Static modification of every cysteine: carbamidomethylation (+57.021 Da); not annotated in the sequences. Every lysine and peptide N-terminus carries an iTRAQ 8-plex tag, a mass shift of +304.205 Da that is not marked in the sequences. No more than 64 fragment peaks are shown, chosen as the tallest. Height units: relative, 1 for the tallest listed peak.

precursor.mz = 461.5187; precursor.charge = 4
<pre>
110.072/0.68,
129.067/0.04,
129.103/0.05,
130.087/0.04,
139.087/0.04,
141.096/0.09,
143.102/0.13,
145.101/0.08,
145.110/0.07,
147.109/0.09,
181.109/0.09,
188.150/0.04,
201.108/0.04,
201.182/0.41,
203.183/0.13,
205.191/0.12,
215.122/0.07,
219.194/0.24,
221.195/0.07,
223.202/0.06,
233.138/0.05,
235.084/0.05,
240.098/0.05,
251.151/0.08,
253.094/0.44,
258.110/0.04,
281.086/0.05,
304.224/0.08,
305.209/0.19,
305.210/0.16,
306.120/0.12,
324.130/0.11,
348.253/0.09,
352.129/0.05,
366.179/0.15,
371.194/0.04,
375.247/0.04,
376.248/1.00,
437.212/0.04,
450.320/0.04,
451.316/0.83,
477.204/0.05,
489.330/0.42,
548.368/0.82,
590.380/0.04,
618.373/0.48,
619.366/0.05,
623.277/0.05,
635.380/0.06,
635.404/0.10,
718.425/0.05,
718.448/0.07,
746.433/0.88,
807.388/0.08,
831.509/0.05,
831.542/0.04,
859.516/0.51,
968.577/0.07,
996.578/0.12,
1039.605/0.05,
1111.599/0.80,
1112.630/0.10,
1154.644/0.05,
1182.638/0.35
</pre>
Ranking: {"ALEQLHDALPK": "99%"}
PTMs: only the fixed ones
Formula: C69[13C]14H139N21[15N]2O23
Monoisotopic mass: 1842.0825 Da
Error: -19.9 ppm
Explained intensity: 70%
Cleavages seen: 10 of 10
Stretches of unproven order: none
Fragment annotation:
* 451.316 = y1+
* 548.368 = y2+
* 376.248 = b1+
* 489.330 = b2+
* 618.373 = b3+
* 746.433 = b4+
* 859.516 = b5+
* 996.578 = b6+
* 1111.599 = b7+
* 1182.638 = b8+
* 348.253 = a1+
* 590.380 = a3+
* 968.577 = a6+
* 1154.644 = a8+
* 240.098 = int EQ-H2O
* 251.151 = int LH
* 253.094 = int HD
* 258.110 = int EQ
* 324.130 = int HDA
* 371.194 = int LEQ
* 437.212 = int LHDA
* 110.072 = imm. H
* 305.210 = whole tag

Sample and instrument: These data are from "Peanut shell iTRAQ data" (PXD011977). Source species: Arachis hypogaea. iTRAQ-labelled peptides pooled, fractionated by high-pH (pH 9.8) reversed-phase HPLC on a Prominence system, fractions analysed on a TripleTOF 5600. Experimental condition: run type: fraction series; material: shell; extract: high-pH reversed-phase peptide fraction; itraq channels: mixed treatment conditions. Proteins were proteolysed with trypsin. Spectra were acquired on TripleTOF 5600.